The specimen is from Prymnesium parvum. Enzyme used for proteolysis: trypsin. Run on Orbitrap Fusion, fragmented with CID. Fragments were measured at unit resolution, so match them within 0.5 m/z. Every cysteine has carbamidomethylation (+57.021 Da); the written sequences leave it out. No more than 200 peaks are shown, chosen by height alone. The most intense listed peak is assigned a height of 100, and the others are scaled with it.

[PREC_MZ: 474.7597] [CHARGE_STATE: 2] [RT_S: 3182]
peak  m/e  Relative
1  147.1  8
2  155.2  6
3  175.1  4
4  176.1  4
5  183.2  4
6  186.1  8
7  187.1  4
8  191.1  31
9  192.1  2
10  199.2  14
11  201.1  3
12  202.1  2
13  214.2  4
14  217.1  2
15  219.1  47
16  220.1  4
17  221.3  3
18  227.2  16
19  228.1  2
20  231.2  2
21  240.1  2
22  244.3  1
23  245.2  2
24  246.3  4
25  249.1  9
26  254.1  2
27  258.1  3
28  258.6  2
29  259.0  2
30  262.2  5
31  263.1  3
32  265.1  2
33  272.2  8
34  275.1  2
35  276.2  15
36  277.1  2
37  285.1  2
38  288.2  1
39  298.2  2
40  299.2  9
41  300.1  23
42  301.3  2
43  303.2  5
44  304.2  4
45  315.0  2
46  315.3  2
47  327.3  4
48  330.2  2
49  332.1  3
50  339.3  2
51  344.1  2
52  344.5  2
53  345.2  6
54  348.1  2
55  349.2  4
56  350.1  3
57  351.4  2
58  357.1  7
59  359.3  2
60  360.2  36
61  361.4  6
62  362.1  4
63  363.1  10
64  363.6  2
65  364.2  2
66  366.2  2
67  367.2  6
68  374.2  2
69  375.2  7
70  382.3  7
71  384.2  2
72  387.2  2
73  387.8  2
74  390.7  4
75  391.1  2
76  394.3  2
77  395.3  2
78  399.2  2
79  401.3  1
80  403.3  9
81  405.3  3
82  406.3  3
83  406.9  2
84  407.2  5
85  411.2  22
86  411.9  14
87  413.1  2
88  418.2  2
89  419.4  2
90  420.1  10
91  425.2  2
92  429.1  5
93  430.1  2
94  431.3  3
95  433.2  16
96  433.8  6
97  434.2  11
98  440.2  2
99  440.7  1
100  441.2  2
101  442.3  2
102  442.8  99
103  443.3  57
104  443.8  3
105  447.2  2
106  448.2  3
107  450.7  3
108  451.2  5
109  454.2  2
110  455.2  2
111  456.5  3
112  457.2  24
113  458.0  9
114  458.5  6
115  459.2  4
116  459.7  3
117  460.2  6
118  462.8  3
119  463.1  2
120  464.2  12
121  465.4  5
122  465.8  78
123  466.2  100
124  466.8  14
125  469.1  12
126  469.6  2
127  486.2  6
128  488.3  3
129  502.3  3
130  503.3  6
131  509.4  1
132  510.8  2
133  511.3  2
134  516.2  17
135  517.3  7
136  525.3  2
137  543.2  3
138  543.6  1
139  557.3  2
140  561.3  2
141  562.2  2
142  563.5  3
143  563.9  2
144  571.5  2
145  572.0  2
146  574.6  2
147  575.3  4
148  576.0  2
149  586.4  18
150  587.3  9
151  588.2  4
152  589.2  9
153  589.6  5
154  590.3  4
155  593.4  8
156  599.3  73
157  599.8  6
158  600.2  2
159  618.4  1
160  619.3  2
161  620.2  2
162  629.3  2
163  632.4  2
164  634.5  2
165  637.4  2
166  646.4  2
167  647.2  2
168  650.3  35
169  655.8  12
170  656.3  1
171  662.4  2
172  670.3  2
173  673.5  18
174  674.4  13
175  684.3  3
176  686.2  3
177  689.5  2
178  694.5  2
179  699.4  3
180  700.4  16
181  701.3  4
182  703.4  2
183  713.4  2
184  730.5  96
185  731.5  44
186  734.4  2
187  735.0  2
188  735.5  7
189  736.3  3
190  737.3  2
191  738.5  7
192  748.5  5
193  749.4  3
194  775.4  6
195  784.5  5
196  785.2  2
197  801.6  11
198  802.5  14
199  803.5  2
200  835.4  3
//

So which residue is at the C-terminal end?
Residue: lysine (K).

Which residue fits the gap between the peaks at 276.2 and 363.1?
Gap 86.9: serine (S), residue mass 87.0.

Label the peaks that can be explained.
147.1: y1
246.3: y2
303.2: y3
360.2: y4
586.4: y6
673.5: y7
730.5: y8
801.6: y9
219.1: b2
276.2: b3
363.1: b4
589.2: b6
646.4: b7
802.5: b9
201.1: b2-H2O
258.1: b3-H2O
345.2: b4-H2O
191.1: a2
465.8: p-H2O(2+)
361.4: y4+i
731.5: y8+i
803.5: b9+i

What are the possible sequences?
M[Oxidation]AGSLIGGVK - near certain